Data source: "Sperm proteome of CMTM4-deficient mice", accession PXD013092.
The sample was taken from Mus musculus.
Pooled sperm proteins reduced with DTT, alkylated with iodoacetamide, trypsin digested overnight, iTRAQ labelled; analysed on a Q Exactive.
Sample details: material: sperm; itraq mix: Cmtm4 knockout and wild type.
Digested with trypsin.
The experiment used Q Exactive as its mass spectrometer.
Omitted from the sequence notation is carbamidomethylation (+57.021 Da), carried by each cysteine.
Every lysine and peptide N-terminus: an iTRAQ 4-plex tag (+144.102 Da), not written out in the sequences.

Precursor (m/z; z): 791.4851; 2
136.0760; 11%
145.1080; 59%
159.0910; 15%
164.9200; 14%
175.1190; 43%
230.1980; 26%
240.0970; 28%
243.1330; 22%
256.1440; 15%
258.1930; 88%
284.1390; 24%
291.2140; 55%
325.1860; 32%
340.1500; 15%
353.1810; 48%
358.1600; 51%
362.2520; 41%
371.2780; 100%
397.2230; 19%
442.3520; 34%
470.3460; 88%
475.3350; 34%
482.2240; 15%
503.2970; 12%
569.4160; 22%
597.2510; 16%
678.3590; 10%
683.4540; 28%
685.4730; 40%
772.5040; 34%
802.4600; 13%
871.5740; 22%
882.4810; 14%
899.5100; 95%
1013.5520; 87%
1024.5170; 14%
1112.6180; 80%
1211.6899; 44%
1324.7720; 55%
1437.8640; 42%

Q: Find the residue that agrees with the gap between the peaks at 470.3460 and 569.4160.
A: The gap comes to 99.0700. The residue that fits is valine (V), residue mass 99.0684.

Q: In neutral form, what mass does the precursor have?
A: The m/z less the proton mass (1.00728), all multiplied by 2, is 1580.956 Da.

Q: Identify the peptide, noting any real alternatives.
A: LLVVNPWLTQVR [99%]

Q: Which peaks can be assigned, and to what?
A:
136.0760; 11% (?)
145.1080; 59% (tag ion)
159.0910; 15% (immonium W)
164.9200; 14% (?)
175.1190; 43% (y1)
230.1980; 26% (a1)
240.0970; 28% (?)
243.1330; 22% (?)
256.1440; 15% (int PW-28)
258.1930; 88% (b1)
284.1390; 24% (int PW)
291.2140; 55% (?)
325.1860; 32% (?)
340.1500; 15% (?)
353.1810; 48% (?)
358.1600; 51% (?)
362.2520; 41% (?)
371.2780; 100% (b2)
397.2230; 19% (int PWL)
442.3520; 34% (a3)
470.3460; 88% (b3)
475.3350; 34% (?)
482.2240; 15% (?)
503.2970; 12% (y4)
569.4160; 22% (b4)
597.2510; 16% (?)
678.3590; 10% (?)
683.4540; 28% (b5)
685.4730; 40% (?)
772.5040; 34% (?)
802.4600; 13% (y6)
871.5740; 22% (?)
882.4810; 14% (y7-17)
899.5100; 95% (y7)
1013.5520; 87% (y8)
1024.5170; 14% (?)
1112.6180; 80% (y9)
1211.6899; 44% (y10)
1324.7720; 55% (y11)
1437.8640; 42% (?)

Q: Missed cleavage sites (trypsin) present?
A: Missed sites: 0.

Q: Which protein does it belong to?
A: Low-density lipoprotein receptor-related protein 2 (Lrp2, A2ARV4), residues 4310 to 4321.

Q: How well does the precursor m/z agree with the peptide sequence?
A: By calculation the m/z is 791.4835, which means an error of +2.0 ppm.